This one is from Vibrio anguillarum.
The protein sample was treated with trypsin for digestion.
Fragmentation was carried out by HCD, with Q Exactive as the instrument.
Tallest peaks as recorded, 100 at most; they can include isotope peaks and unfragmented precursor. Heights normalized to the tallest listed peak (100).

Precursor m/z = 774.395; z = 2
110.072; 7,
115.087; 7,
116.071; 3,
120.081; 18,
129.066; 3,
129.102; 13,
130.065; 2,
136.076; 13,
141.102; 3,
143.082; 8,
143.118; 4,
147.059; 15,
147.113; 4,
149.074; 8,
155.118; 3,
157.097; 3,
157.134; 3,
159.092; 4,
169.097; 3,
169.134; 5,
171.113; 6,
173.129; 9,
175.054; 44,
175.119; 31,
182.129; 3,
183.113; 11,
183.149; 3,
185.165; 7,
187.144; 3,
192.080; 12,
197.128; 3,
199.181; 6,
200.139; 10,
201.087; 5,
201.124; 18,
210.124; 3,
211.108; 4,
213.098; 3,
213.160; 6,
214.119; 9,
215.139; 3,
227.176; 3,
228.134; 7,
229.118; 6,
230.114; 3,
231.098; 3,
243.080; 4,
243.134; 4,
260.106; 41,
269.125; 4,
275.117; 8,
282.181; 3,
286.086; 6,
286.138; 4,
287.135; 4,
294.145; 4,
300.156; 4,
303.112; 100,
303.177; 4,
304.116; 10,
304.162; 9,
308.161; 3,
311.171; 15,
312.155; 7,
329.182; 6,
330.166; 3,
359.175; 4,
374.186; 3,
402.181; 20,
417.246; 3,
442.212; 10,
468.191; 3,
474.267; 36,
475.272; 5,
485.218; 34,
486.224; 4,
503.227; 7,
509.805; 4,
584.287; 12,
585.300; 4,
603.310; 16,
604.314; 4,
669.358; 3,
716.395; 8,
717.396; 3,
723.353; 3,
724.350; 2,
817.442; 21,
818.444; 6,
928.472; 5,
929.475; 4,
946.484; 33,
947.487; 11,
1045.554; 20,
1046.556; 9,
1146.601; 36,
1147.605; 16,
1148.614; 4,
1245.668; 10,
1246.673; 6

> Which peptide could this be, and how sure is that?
{"[Carbamyl]-MQVTVETLEGLER": 0.90}

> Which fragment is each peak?
303.112 b2 | 175.054 b1 | 474.267 y4 | 1146.601 y10 | 485.218 b4-H2O | 946.484 y8 | 175.119 y1 | 817.442 y7 | 1045.554 y9 | 402.181 b3 | 201.124 internal VT | 603.310 y5 | 1147.605 y10 isotope | 311.171 internal QVT-H2O | 147.059 a1 | 584.287 b5-H2O | 947.487 y8 isotope | 183.113 internal VT-H2O | 1245.668 y11 | 304.116 b2 isotope | 200.139 internal QV-CO | 304.162 y2 | 1046.556 y9 isotope | 173.129 internal VT-CO | 275.117 a2 | 716.395 y6 | 228.134 internal QV | 312.155 internal TVE-H2O | 503.227 b4 | 286.086 b2-NH3 | 818.444 y7 isotope | 329.182 internal QVT | 229.118 internal VE | 1246.673 y11 isotope | 171.113 internal GL | 475.272 y4 isotope | 928.472 y8-H2O | 300.156 internal LEG | 287.135 y2-NH3 | 604.314 y5 isotope | 486.224 b4-H2O isotope | 1148.614 y10 2nd isotope | 211.108 internal VE-H2O | 143.118 internal GL-CO | 243.134 internal LE | 585.300 y5-H2O | 929.475 y8-H2O isotope | 197.128 internal TL-H2O | 215.139 internal TL | 417.246 y3 | 374.186 a3 | 231.098 internal ET | 717.396 y6 isotope | 330.166 internal TVE | 187.144 internal TL-CO

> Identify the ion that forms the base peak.
The ion b2 accounts for m/z 303.112: the first 2 residues (MQ), charge 1+.

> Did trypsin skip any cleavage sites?
No site was missed.

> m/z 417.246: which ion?
The ion y3 accounts for m/z 417.246: the last 3 residues (LER), charge 1+.